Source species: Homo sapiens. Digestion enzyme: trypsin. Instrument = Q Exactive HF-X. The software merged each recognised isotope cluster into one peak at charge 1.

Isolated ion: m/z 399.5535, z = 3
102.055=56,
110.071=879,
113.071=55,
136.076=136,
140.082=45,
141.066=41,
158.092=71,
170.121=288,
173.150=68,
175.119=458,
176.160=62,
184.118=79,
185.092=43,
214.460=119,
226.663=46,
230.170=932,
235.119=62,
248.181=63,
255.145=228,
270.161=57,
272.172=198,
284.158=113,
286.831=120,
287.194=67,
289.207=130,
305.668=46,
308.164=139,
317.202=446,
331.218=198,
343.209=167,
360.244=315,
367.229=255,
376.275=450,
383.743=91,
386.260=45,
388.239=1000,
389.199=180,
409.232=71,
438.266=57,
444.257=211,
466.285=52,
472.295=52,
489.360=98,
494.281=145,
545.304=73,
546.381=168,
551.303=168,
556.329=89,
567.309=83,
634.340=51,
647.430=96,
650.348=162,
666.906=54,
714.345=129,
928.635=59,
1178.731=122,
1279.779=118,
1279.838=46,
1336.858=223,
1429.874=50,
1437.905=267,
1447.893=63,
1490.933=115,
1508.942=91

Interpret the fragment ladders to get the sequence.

Precursor m/z 399.5535, charge 3+, neutral mass 1195.639 Da.

From a start of water plus a proton (19.018), the y ions read from the C-terminal end:
y1 175.119: +156.101 = R
y2 272.172: +97.053 = P
y3 343.209: +71.037 = A
y4 444.257: +101.048 = T
y5 545.304: +101.047 = T
Interval from the last y ion to the full peptide (MH+): 651.34 = unidentified residues

The b series goes from the N-terminus, and its starting value is a proton (1.007):
b1 331.218: +330.211 = T with the terminal +229.16
b2 494.281: +163.063 = Y
b3 551.303: +57.022 = G

From b 551.303, y 545.304 and the neutral mass: 101.05 = T

The peptide (tmt)-TYGTTTAPR is the match, with a theoretical mass of 1195.640 Da.

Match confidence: 99%
Peak labels: immonium Y = 136.08 | y1-NH3 = 158.09 | y1 = 175.12 | cleaved tag = 230.17 | y2-NH3 = 255.15 | y2 = 272.17 | b1 = 331.22 | y3 = 343.21 | y4 = 444.26 | a2 = 466.29 | b2 = 494.28 | y5 = 545.30 | b3 = 551.30 | b4-H2O = 634.34